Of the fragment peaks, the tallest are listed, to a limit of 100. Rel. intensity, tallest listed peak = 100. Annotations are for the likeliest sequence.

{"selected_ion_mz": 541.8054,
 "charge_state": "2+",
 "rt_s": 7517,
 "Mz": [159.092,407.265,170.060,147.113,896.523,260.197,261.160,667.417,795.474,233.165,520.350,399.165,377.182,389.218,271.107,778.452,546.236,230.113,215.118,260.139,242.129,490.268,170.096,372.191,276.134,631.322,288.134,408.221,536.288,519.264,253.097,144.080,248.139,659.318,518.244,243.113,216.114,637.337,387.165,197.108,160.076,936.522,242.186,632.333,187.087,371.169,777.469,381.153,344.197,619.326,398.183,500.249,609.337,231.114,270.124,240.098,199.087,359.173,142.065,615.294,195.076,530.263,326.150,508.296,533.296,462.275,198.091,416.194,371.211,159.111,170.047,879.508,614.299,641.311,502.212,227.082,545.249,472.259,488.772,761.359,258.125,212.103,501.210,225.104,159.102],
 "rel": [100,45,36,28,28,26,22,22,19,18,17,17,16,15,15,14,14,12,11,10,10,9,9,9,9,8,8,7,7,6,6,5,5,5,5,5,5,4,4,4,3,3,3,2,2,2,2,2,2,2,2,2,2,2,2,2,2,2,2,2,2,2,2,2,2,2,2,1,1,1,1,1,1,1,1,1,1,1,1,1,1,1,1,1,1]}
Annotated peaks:
147.113	y1+
159.092	imm(W)
212.103	int. TQ-H2O
230.113	int. TQ
231.114	int. TQ iso1
233.165	int. FI-CO
242.186	y2-H2O+
248.139	int. QF-CO
260.139	a2+
260.197	y2+
261.160	int. FI
270.124	b2-H2O+
276.134	int. QF
288.134	b2+
359.173	int. TQF-H2O
377.182	int. TQF
389.218	int. QFI
398.183	b3-H2O+
399.165	b3-NH3+
407.265	y3+
416.194	b3+
490.268	int. TQFI
520.350	y4+
533.296	p-NH3++
536.288	int. QFIF
545.249	b4-H2O+
546.236	b4-NH3+
659.318	b5-NH3+
667.417	y5+
778.452	y6-NH3+
795.474	y6+
896.523	y7+
Peptide: WTQFIFLK [99%]
Error: +0.2 ppm; Share of listed intensity explained: 69%; Cleavages seen: 7 of 7; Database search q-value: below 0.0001; Organism: Bdellovibrio bacteriovorus; Measured neutral mass: 1081.596 Da; Residues the ladder does not order: none

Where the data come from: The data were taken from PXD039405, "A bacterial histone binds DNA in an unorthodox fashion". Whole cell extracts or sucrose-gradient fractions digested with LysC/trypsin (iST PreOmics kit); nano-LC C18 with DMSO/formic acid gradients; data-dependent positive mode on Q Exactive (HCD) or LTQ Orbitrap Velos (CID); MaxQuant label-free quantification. The sample: organism: Bdellovibrio bacteriovorus; material: cells; extract: whole cell extract; method: Q Exactive, HCD, 120 min gradient. Protein cleavage by trypsin. Note that fragmentation was by HCD.